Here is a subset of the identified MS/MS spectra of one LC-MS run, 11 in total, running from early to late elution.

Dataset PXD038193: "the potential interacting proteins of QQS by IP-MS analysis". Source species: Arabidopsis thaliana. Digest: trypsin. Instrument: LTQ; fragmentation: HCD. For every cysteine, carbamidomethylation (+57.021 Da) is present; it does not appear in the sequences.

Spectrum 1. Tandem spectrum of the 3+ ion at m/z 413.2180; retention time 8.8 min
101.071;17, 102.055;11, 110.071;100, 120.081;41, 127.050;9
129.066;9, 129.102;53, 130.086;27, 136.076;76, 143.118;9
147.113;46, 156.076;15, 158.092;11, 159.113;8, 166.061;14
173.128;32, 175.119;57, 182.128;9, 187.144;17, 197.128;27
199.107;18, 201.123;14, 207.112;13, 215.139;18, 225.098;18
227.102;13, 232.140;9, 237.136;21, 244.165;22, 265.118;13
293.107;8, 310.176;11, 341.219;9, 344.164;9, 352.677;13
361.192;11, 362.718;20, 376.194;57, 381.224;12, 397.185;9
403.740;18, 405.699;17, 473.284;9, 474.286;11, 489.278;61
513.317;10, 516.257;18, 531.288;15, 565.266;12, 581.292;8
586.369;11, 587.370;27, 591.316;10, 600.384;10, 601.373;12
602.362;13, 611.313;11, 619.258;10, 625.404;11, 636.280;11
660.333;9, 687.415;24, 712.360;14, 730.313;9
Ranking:
1. GNQHQALLSNR (90%)
Molecular formula: C50H84N20O17; Calculated monoisotopic mass: 1236.6323 Da; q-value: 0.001; Stretches of unproven order: G1-A6, S9-N10
Fragment annotation:
101.071;17 [imm. Q], 102.055;11 [?], 110.071;100 [imm. H], 120.081;41 [?], 127.050;9 [?]
129.066;9 [?], 129.102;53 [?], 130.086;27 [?], 136.076;76 [?], 143.118;9 [?]
147.113;46 [?], 156.076;15 [?], 158.092;11 [y1-17], 159.113;8 [?], 166.061;14 [?]
173.128;32 [?], 175.119;57 [y1], 182.128;9 [?], 187.144;17 [?], 197.128;27 [?]
199.107;18 [?], 201.123;14 [?], 207.112;13 [?], 215.139;18 [?], 225.098;18 [?]
227.102;13 [?], 232.140;9 [?], 237.136;21 [?], 244.165;22 [?], 265.118;13 [?]
293.107;8 [?], 310.176;11 [?], 341.219;9 [?], 344.164;9 [?], 352.677;13 [?]
361.192;11 [?], 362.718;20 [?], 376.194;57 [y3], 381.224;12 [?], 397.185;9 [?]
403.740;18 [?], 405.699;17 [?], 473.284;9 [?], 474.286;11 [?], 489.278;61 [y4]
513.317;10 [?], 516.257;18 [?], 531.288;15 [?], 565.266;12 [?], 581.292;8 [?]
586.369;11 [?], 587.370;27 [?], 591.316;10 [?], 600.384;10 [?], 601.373;12 [?]
602.362;13 [y5], 611.313;11 [?], 619.258;10 [b6-17], 625.404;11 [?], 636.280;11 [b6]
660.333;9 [?], 687.415;24 [?], 712.360;14 [?], 730.313;9 [?]

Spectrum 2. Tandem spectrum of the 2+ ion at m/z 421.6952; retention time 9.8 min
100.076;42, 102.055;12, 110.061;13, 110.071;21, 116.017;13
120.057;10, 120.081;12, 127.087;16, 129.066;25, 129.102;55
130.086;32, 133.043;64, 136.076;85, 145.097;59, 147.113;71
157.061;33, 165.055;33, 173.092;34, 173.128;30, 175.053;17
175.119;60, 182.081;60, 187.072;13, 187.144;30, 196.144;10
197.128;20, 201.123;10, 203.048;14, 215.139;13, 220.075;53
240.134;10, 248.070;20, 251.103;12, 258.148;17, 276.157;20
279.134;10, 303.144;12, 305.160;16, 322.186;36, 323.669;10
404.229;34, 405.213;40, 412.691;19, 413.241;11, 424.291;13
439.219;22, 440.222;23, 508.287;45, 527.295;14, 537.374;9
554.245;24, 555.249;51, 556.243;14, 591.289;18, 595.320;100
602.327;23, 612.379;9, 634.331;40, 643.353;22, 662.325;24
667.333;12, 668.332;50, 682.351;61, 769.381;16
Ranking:
1. CSSSVFR (99%)
Molecular formula: C34H55N11O12S; Calculated monoisotopic mass: 841.3752 Da; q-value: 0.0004; Stretches of unproven order: S4-V5
Fragment annotation:
100.076;42 [?], 102.055;12 [?], 110.061;13 [?], 110.071;21 [?], 116.017;13 [?]
120.057;10 [?], 120.081;12 [imm. F], 127.087;16 [?], 129.066;25 [?], 129.102;55 [?]
130.086;32 [?], 133.043;64 [a1], 136.076;85 [?], 145.097;59 [?], 147.113;71 [?]
157.061;33 [?], 165.055;33 [?], 173.092;34 [?], 173.128;30 [?], 175.053;17 [?]
175.119;60 [y1], 182.081;60 [?], 187.072;13 [?], 187.144;30 [?], 196.144;10 [?]
197.128;20 [?], 201.123;10 [?], 203.048;14 [?], 215.139;13 [?], 220.075;53 [a2]
240.134;10 [?], 248.070;20 [b2], 251.103;12 [?], 258.148;17 [?], 276.157;20 [?]
279.134;10 [?], 303.144;12 [?], 305.160;16 [y2-17], 322.186;36 [y2], 323.669;10 [?]
404.229;34 [y3-17], 405.213;40 [?], 412.691;19 [p-18^2+], 413.241;11 [?], 424.291;13 [?]
439.219;22 [?], 440.222;23 [?], 508.287;45 [y4], 527.295;14 [?], 537.374;9 [?]
554.245;24 [?], 555.249;51 [?], 556.243;14 [?], 591.289;18 [?], 595.320;100 [y5]
602.327;23 [?], 612.379;9 [?], 634.331;40 [?], 643.353;22 [?], 662.325;24 [?]
667.333;12 [?], 668.332;50 [?], 682.351;61 [y6], 769.381;16 [?]

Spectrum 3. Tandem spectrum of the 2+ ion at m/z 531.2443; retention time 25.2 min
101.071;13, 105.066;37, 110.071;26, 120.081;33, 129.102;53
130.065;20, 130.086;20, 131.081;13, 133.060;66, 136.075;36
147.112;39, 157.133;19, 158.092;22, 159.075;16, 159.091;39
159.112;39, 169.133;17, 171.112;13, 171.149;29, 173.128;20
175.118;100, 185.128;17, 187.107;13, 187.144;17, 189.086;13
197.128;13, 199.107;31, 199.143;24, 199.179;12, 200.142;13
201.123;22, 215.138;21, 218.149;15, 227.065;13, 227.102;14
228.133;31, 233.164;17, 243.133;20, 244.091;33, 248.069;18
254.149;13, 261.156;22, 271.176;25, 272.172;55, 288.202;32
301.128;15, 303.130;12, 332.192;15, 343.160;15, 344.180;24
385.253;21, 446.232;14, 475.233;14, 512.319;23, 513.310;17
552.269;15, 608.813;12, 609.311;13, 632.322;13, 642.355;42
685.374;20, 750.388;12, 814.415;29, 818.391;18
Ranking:
1. DQWNWANK (90%)
Molecular formula: C48H64N14O14; Calculated monoisotopic mass: 1060.4726 Da; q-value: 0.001; From protein: Bifunctional UDP-glucose 4-epimerase and UDP-xylose 4-epimerase 3 (UGE3, Q8LDN8); Stretches of unproven order: D1-Q2, W3-W5
Fragment annotation:
101.071;13 [imm. Q], 105.066;37 [?], 110.071;26 [?], 120.081;33 [?], 129.102;53 [y1-18]
130.065;20 [?], 130.086;20 [y1-17], 131.081;13 [?], 133.060;66 [?], 136.075;36 [?]
147.112;39 [y1], 157.133;19 [?], 158.092;22 [?], 159.075;16 [?], 159.091;39 [imm. W]
159.112;39 [?], 169.133;17 [?], 171.112;13 [?], 171.149;29 [?], 173.128;20 [?]
175.118;100 [?], 185.128;17 [?], 187.107;13 [?], 187.144;17 [?], 189.086;13 [?]
197.128;13 [?], 199.107;31 [?], 199.143;24 [?], 199.179;12 [?], 200.142;13 [?]
201.123;22 [?], 215.138;21 [?], 218.149;15 [?], 227.065;13 [b2-17], 227.102;14 [?]
228.133;31 [?], 233.164;17 [?], 243.133;20 [?], 244.091;33 [b2], 248.069;18 [?]
254.149;13 [?], 261.156;22 [y2], 271.176;25 [?], 272.172;55 [?], 288.202;32 [?]
301.128;15 [?], 303.130;12 [?], 332.192;15 [y3], 343.160;15 [?], 344.180;24 [?]
385.253;21 [?], 446.232;14 [?], 475.233;14 [?], 512.319;23 [?], 513.310;17 [?]
552.269;15 [?], 608.813;12 [?], 609.311;13 [?], 632.322;13 [?], 642.355;42 [?]
685.374;20 [?], 750.388;12 [?], 814.415;29 [?], 818.391;18 [y6]

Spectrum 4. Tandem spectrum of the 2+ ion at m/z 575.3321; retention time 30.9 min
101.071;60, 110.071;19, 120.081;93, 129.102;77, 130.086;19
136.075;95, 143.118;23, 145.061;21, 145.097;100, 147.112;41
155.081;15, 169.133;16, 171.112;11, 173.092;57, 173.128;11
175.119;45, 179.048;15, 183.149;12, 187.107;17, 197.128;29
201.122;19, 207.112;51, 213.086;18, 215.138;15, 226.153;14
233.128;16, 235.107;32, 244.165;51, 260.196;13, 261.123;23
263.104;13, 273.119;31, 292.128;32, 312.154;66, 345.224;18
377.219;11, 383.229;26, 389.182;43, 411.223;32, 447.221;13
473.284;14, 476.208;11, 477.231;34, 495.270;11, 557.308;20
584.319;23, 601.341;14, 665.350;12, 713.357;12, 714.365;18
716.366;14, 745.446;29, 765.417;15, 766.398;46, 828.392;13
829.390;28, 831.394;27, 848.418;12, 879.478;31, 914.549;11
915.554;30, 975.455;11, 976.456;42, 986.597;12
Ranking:
1. YAGILEDLKK (98%)
Molecular formula: C53H88N12O16; Calculated monoisotopic mass: 1148.6441 Da; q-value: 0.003; Stretches of unproven order: L5-K9
Fragment annotation:
101.071;60 [?], 110.071;19 [?], 120.081;93 [?], 129.102;77 [y1-18], 130.086;19 [y1-17]
136.075;95 [imm. Y], 143.118;23 [?], 145.061;21 [?], 145.097;100 [?], 147.112;41 [y1]
155.081;15 [?], 169.133;16 [?], 171.112;11 [?], 173.092;57 [?], 173.128;11 [?]
175.119;45 [?], 179.048;15 [?], 183.149;12 [?], 187.107;17 [?], 197.128;29 [?]
201.122;19 [?], 207.112;51 [a2], 213.086;18 [?], 215.138;15 [?], 226.153;14 [?]
233.128;16 [?], 235.107;32 [b2], 244.165;51 [?], 260.196;13 [?], 261.123;23 [?]
263.104;13 [?], 273.119;31 [?], 292.128;32 [b3], 312.154;66 [?], 345.224;18 [?]
377.219;11 [?], 383.229;26 [?], 389.182;43 [?], 411.223;32 [?], 447.221;13 [?]
473.284;14 [?], 476.208;11 [?], 477.231;34 [?], 495.270;11 [?], 557.308;20 [?]
584.319;23 [?], 601.341;14 [?], 665.350;12 [?], 713.357;12 [?], 714.365;18 [?]
716.366;14 [?], 745.446;29 [y6], 765.417;15 [?], 766.398;46 [?], 828.392;13 [?]
829.390;28 [?], 831.394;27 [?], 848.418;12 [?], 879.478;31 [?], 914.549;11 [?]
915.554;30 [y8], 975.455;11 [?], 976.456;42 [?], 986.597;12 [y9]

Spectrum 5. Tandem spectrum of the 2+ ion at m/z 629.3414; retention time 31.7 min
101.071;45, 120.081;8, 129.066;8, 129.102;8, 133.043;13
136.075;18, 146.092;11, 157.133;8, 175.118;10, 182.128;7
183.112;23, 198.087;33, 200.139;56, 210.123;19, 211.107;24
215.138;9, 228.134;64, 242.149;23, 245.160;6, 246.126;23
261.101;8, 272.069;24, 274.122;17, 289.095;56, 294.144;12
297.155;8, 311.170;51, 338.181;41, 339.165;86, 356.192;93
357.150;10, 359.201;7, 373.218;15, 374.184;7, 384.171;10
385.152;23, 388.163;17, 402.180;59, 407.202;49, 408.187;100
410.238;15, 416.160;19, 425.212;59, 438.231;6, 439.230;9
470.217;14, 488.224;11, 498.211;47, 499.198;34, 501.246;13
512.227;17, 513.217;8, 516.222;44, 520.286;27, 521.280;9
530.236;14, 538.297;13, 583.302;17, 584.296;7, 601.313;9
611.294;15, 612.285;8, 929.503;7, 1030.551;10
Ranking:
1. NLTSEILQPSR (90%)
Molecular formula: C53H92N16O19; Calculated monoisotopic mass: 1256.6725 Da; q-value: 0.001; Stretches of unproven order: N1-L2, S4-Q8, P9-S10
Fragment annotation:
101.071;45 [imm. Q], 120.081;8 [?], 129.066;8 [?], 129.102;8 [?], 133.043;13 [?]
136.075;18 [?], 146.092;11 [?], 157.133;8 [?], 175.118;10 [y1], 182.128;7 [?]
183.112;23 [?], 198.087;33 [?], 200.139;56 [a2], 210.123;19 [b2-18], 211.107;24 [b2-17]
215.138;9 [?], 228.134;64 [b2], 242.149;23 [?], 245.160;6 [?], 246.126;23 [?]
261.101;8 [?], 272.069;24 [?], 274.122;17 [?], 289.095;56 [?], 294.144;12 [?]
297.155;8 [?], 311.170;51 [b3-18], 338.181;41 [?], 339.165;86 [?], 356.192;93 [?]
357.150;10 [?], 359.201;7 [y3], 373.218;15 [?], 374.184;7 [?], 384.171;10 [?]
385.152;23 [?], 388.163;17 [?], 402.180;59 [?], 407.202;49 [?], 408.187;100 [?]
410.238;15 [?], 416.160;19 [?], 425.212;59 [?], 438.231;6 [?], 439.230;9 [?]
470.217;14 [?], 488.224;11 [?], 498.211;47 [?], 499.198;34 [?], 501.246;13 [?]
512.227;17 [?], 513.217;8 [?], 516.222;44 [?], 520.286;27 [?], 521.280;9 [?]
530.236;14 [?], 538.297;13 [?], 583.302;17 [?], 584.296;7 [?], 601.313;9 [?]
611.294;15 [?], 612.285;8 [?], 929.503;7 [y8], 1030.551;10 [y9]

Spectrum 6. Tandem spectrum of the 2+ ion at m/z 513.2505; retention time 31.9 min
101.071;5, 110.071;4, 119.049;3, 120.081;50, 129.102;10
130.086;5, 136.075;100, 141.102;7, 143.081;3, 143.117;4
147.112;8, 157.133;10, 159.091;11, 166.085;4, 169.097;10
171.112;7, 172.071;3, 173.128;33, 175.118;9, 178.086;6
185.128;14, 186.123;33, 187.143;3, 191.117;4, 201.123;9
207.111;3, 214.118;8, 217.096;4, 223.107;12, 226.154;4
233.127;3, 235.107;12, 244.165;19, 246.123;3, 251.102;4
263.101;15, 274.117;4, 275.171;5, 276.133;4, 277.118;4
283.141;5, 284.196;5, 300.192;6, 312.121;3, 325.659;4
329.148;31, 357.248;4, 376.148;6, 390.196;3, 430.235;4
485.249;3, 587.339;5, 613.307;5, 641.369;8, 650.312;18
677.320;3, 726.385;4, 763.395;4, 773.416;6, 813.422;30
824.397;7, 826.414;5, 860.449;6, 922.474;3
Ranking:
1. FDLPYDAGK (99%)
Molecular formula: C48H68N10O15; Calculated monoisotopic mass: 1024.4866 Da; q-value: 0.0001; Stretches of unproven order: F1-D2, P4-Y5, A7-G8
Fragment annotation:
101.071;5 [?], 110.071;4 [?], 119.049;3 [?], 120.081;50 [imm. F], 129.102;10 [y1-18]
130.086;5 [y1-17], 136.075;100 [imm. Y], 141.102;7 [?], 143.081;3 [?], 143.117;4 [?]
147.112;8 [y1], 157.133;10 [?], 159.091;11 [?], 166.085;4 [?], 169.097;10 [?]
171.112;7 [?], 172.071;3 [?], 173.128;33 [?], 175.118;9 [?], 178.086;6 [?]
185.128;14 [?], 186.123;33 [y2-18], 187.143;3 [?], 191.117;4 [?], 201.123;9 [?]
207.111;3 [?], 214.118;8 [?], 217.096;4 [?], 223.107;12 [?], 226.154;4 [?]
233.127;3 [?], 235.107;12 [a2], 244.165;19 [?], 246.123;3 [?], 251.102;4 [?]
263.101;15 [b2], 274.117;4 [?], 275.171;5 [y3], 276.133;4 [?], 277.118;4 [?]
283.141;5 [?], 284.196;5 [?], 300.192;6 [?], 312.121;3 [?], 325.659;4 [y6^2+]
329.148;31 [?], 357.248;4 [?], 376.148;6 [int. PYD], 390.196;3 [y4], 430.235;4 [?]
485.249;3 [?], 587.339;5 [?], 613.307;5 [?], 641.369;8 [?], 650.312;18 [y6]
677.320;3 [?], 726.385;4 [?], 763.395;4 [y7], 773.416;6 [?], 813.422;30 [?]
824.397;7 [?], 826.414;5 [?], 860.449;6 [?], 922.474;3 [?]

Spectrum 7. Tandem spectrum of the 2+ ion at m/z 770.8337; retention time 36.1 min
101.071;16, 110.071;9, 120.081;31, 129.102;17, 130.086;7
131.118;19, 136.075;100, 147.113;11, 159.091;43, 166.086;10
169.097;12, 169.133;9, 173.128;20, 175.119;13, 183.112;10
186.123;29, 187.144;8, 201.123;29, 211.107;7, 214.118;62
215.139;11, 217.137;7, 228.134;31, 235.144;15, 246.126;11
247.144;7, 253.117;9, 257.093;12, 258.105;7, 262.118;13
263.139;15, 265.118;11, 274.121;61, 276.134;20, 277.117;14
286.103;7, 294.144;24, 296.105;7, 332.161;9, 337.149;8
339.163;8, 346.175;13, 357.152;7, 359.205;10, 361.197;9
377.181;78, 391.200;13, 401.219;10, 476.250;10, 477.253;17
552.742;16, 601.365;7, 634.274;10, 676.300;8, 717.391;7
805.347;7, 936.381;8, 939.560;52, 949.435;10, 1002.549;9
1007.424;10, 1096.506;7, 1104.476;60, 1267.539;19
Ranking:
1. ICYPAMEGEEWR (99%)
Molecular formula: C67H97N17O21S2; Calculated monoisotopic mass: 1539.6486 Da; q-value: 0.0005; Stretches of unproven order: I1-C2, G8-E10
Fragment annotation:
101.071;16 [?], 110.071;9 [?], 120.081;31 [?], 129.102;17 [?], 130.086;7 [?]
131.118;19 [?], 136.075;100 [imm. Y], 147.113;11 [?], 159.091;43 [imm. W], 166.086;10 [?]
169.097;12 [?], 169.133;9 [?], 173.128;20 [?], 175.119;13 [y1], 183.112;10 [?]
186.123;29 [?], 187.144;8 [?], 201.123;29 [?], 211.107;7 [?], 214.118;62 [?]
215.139;11 [?], 217.137;7 [?], 228.134;31 [?], 235.144;15 [?], 246.126;11 [a2]
247.144;7 [?], 253.117;9 [?], 257.093;12 [?], 258.105;7 [?], 262.118;13 [?]
263.139;15 [?], 265.118;11 [?], 274.121;61 [b2], 276.134;20 [?], 277.117;14 [?]
286.103;7 [?], 294.144;24 [?], 296.105;7 [?], 332.161;9 [int. YPA], 337.149;8 [?]
339.163;8 [?], 346.175;13 [?], 357.152;7 [?], 359.205;10 [?], 361.197;9 [y2]
377.181;78 [?], 391.200;13 [?], 401.219;10 [?], 476.250;10 [?], 477.253;17 [?]
552.742;16 [y9^2+], 601.365;7 [?], 634.274;10 [y10^2+], 676.300;8 [y5], 717.391;7 [?]
805.347;7 [y6], 936.381;8 [y7], 939.560;52 [?], 949.435;10 [?], 1002.549;9 [?]
1007.424;10 [y8], 1096.506;7 [?], 1104.476;60 [y9], 1267.539;19 [y10]

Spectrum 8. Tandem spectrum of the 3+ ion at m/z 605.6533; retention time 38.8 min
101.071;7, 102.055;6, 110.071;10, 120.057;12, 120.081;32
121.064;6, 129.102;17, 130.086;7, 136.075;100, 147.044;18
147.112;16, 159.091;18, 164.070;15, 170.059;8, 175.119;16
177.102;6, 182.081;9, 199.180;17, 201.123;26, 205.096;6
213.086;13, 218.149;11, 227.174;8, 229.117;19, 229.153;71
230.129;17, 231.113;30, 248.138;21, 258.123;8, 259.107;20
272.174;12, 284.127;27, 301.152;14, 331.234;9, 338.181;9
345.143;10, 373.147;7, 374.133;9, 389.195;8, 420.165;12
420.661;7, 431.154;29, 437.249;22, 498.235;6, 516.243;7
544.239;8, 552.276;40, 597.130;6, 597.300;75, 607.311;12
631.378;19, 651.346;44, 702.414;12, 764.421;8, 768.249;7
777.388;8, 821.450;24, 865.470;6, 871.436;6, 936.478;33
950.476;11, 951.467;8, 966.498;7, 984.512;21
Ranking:
1. WILHSTPDYANSVIAK (90%)
Molecular formula: C84H127N21O24; Calculated monoisotopic mass: 1813.9363 Da; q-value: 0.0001; Stretches of unproven order: W1-D8, N11-V13
Fragment annotation:
101.071;7 [?], 102.055;6 [?], 110.071;10 [imm. H], 120.057;12 [?], 120.081;32 [?]
121.064;6 [?], 129.102;17 [y1-18], 130.086;7 [y1-17], 136.075;100 [imm. Y], 147.044;18 [?]
147.112;16 [y1], 159.091;18 [imm. W], 164.070;15 [?], 170.059;8 [?], 175.119;16 [?]
177.102;6 [?], 182.081;9 [?], 199.180;17 [?], 201.123;26 [y2-17], 205.096;6 [?]
213.086;13 [?], 218.149;11 [y2], 227.174;8 [?], 229.117;19 [?], 229.153;71 [?]
230.129;17 [?], 231.113;30 [?], 248.138;21 [?], 258.123;8 [?], 259.107;20 [?]
272.174;12 [a2], 284.127;27 [?], 301.152;14 [int. NSV], 331.234;9 [y3], 338.181;9 [?]
345.143;10 [?], 373.147;7 [?], 374.133;9 [?], 389.195;8 [?], 420.165;12 [?]
420.661;7 [?], 431.154;29 [?], 437.249;22 [?], 498.235;6 [?], 516.243;7 [?]
544.239;8 [?], 552.276;40 [?], 597.130;6 [?], 597.300;75 [?], 607.311;12 [?]
631.378;19 [y6], 651.346;44 [?], 702.414;12 [y7], 764.421;8 [?], 768.249;7 [?]
777.388;8 [?], 821.450;24 [?], 865.470;6 [y8], 871.436;6 [?], 936.478;33 [?]
950.476;11 [b8], 951.467;8 [?], 966.498;7 [?], 984.512;21 [?]
Probably mixed in: QFDGLVDVYR (2+, m/z 606.31): y1 175.12, y2 338.18, y3 437.25, y4 552.28, y5 651.35, y7 821.45, y8 936.48

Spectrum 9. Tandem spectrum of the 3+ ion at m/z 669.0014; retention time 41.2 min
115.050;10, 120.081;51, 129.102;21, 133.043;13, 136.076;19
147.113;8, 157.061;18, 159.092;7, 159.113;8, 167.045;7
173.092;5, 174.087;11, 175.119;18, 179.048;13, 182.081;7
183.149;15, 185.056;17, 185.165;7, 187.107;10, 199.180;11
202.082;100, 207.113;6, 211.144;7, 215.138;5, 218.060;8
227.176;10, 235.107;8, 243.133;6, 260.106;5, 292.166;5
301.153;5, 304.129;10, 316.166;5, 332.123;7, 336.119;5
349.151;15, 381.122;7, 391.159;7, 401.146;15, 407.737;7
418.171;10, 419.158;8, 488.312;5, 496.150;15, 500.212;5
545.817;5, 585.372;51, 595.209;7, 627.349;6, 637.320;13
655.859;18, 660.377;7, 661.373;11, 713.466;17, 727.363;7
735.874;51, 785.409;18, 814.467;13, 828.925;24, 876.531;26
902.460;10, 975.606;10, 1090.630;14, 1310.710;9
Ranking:
1. SNFSVCGYDVYKPTLVR (99%)
Molecular formula: C90H137N23O27S; Calculated monoisotopic mass: 2003.9775 Da; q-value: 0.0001; Stretches of unproven order: S1-N2, P13-V16
Fragment annotation:
115.050;10 [?], 120.081;51 [imm. F], 129.102;21 [?], 133.043;13 [imm. C(cam)], 136.076;19 [imm. Y]
147.113;8 [?], 157.061;18 [?], 159.092;7 [?], 159.113;8 [int. SV-28], 167.045;7 [?]
173.092;5 [?], 174.087;11 [a2], 175.119;18 [y1], 179.048;13 [?], 182.081;7 [?]
183.149;15 [?], 185.056;17 [b2-17], 185.165;7 [?], 187.107;10 [int. SV], 199.180;11 [?]
202.082;100 [b2], 207.113;6 [int. FS-28], 211.144;7 [?], 215.138;5 [int. TL], 218.060;8 [int. CG]
227.176;10 [?], 235.107;8 [int. FS], 243.133;6 [?], 260.106;5 [int. VC], 292.166;5 [int. YK]
301.153;5 [?], 304.129;10 [?], 316.166;5 [?], 332.123;7 [b3-17], 336.119;5 [int. GYD]
349.151;15 [b3], 381.122;7 [int. CGY], 391.159;7 [?], 401.146;15 [?], 407.737;7 [?]
418.171;10 [b4-18], 419.158;8 [b4-17], 488.312;5 [?], 496.150;15 [int. CGYD], 500.212;5 [?]
545.817;5 [y9^2+], 585.372;51 [y5], 595.209;7 [?], 627.349;6 [y10^2+], 637.320;13 [?]
655.859;18 [y11^2+], 660.377;7 [?], 661.373;11 [?], 713.466;17 [y6], 727.363;7 [y12-17^2+]
735.874;51 [y12^2+], 785.409;18 [y13^2+], 814.467;13 [?], 828.925;24 [y14^2+], 876.531;26 [y7]
902.460;10 [y15^2+], 975.606;10 [y8], 1090.630;14 [y9], 1310.710;9 [y11]

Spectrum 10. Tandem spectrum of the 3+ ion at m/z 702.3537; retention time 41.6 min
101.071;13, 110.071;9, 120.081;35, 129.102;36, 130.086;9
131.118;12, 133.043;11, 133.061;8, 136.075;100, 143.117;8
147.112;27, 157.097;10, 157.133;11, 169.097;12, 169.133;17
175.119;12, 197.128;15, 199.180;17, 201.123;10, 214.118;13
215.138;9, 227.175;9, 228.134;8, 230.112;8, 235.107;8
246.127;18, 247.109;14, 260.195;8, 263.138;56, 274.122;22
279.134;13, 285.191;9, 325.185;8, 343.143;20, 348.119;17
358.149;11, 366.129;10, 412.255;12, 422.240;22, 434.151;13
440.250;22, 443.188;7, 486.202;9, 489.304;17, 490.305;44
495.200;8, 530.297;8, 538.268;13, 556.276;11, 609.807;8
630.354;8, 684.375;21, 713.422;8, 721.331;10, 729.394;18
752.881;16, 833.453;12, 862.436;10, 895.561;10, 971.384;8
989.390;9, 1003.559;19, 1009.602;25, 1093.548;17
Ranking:
1. NAYHGGSSNTIGLTALNTWK (90%)
Molecular formula: C92H141N27O30; Calculated monoisotopic mass: 2104.0338 Da; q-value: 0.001; Stretches of unproven order: N1-H4, G5-T10, G12-L13, T14-W19
Fragment annotation:
101.071;13 [?], 110.071;9 [imm. H], 120.081;35 [?], 129.102;36 [y1-18], 130.086;9 [y1-17]
131.118;12 [?], 133.043;11 [?], 133.061;8 [?], 136.075;100 [imm. Y], 143.117;8 [?]
147.112;27 [y1], 157.097;10 [?], 157.133;11 [?], 169.097;12 [?], 169.133;17 [?]
175.119;12 [?], 197.128;15 [?], 199.180;17 [?], 201.123;10 [?], 214.118;13 [?]
215.138;9 [?], 227.175;9 [?], 228.134;8 [?], 230.112;8 [?], 235.107;8 [?]
246.127;18 [?], 247.109;14 [?], 260.195;8 [?], 263.138;56 [?], 274.122;22 [?]
279.134;13 [?], 285.191;9 [?], 325.185;8 [?], 343.143;20 [?], 348.119;17 [?]
358.149;11 [int. YHG], 366.129;10 [?], 412.255;12 [?], 422.240;22 [?], 434.151;13 [?]
440.250;22 [?], 443.188;7 [?], 486.202;9 [b4], 489.304;17 [?], 490.305;44 [?]
495.200;8 [b10^2+], 530.297;8 [?], 538.268;13 [?], 556.276;11 [?], 609.807;8 [?]
630.354;8 [?], 684.375;21 [?], 713.422;8 [?], 721.331;10 [?], 729.394;18 [?]
752.881;16 [?], 833.453;12 [y7], 862.436;10 [?], 895.561;10 [?], 971.384;8 [b10-18]
989.390;9 [b10], 1003.559;19 [y9], 1009.602;25 [?], 1093.548;17 [?]

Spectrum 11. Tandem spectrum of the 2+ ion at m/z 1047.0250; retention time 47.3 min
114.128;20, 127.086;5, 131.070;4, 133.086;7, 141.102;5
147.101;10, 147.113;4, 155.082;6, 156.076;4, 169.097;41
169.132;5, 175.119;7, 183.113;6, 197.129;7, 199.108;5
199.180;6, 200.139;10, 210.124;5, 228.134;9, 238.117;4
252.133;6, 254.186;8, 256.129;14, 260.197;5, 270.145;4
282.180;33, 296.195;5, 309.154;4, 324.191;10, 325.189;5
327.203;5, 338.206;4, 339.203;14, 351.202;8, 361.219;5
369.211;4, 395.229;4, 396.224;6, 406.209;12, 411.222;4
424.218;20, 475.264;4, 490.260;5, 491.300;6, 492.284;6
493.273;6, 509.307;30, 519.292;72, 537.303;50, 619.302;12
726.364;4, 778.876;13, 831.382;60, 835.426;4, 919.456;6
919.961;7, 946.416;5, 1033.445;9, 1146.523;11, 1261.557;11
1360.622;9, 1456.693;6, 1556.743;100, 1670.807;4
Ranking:
1. GPTPAIPVVDLSDPDEESVR (99%)
Molecular formula: C90H145N23O34; Calculated monoisotopic mass: 2092.0324 Da; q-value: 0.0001; Stretches of unproven order: G1-P2, P4-A5, P7-V8, P14-D15, S18-V19
Fragment annotation:
114.128;20 [?], 127.086;5 [a2], 131.070;4 [?], 133.086;7 [?], 141.102;5 [int. PA-28]
147.101;10 [?], 147.113;4 [?], 155.082;6 [b2], 156.076;4 [?], 169.097;41 [int. PA]
169.132;5 [int. PV-28], 175.119;7 [y1], 183.113;6 [?], 197.129;7 [int. PV], 199.108;5 [int. PT]
199.180;6 [?], 200.139;10 [?], 210.124;5 [?], 228.134;9 [a3], 238.117;4 [b3-18]
252.133;6 [int. TPA-18], 254.186;8 [?], 256.129;14 [b3], 260.197;5 [?], 270.145;4 [int. TPA]
282.180;33 [int. PAI], 296.195;5 [int. PVV], 309.154;4 [?], 324.191;10 [?], 325.189;5 [?]
327.203;5 [?], 338.206;4 [?], 339.203;14 [?], 351.202;8 [?], 361.219;5 [y3]
369.211;4 [?], 395.229;4 [?], 396.224;6 [a5], 406.209;12 [b5-18], 411.222;4 [int. PVVD]
424.218;20 [b5], 475.264;4 [?], 490.260;5 [y4], 491.300;6 [?], 492.284;6 [?]
493.273;6 [?], 509.307;30 [a6], 519.292;72 [b6-18], 537.303;50 [b6], 619.302;12 [y5]
726.364;4 [?], 778.876;13 [y14^2+], 831.382;60 [y7], 835.426;4 [y15^2+], 919.456;6 [y17^2+]
919.961;7 [y17^2+ iso1], 946.416;5 [y8], 1033.445;9 [y9], 1146.523;11 [y10], 1261.557;11 [y11]
1360.622;9 [y12], 1456.693;6 [?], 1556.743;100 [y14], 1670.807;4 [?]